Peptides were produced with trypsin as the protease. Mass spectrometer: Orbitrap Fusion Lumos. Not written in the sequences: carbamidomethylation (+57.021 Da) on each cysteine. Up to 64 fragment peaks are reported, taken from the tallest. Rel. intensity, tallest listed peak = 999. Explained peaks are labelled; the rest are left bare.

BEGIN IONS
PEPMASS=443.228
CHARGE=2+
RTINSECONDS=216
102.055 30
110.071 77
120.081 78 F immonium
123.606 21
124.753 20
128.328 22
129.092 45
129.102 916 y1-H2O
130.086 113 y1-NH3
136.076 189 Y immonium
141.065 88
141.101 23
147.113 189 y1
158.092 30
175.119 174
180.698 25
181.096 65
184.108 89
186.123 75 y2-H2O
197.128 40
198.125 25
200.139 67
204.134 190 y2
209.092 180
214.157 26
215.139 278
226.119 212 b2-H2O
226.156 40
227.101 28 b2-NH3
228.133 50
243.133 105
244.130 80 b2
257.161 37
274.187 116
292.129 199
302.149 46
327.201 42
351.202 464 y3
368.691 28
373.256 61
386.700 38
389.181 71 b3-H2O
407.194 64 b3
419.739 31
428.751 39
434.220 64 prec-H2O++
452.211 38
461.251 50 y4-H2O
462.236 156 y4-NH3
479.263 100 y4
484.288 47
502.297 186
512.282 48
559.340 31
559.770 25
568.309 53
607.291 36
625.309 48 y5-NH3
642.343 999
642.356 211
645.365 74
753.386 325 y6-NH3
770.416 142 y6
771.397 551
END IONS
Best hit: DKYQFGK
Reliability: 99%
PTMs: none
Formula: C41H60N10O12
Cleavages seen: 6 of 6
Observed mass: 884.441 Da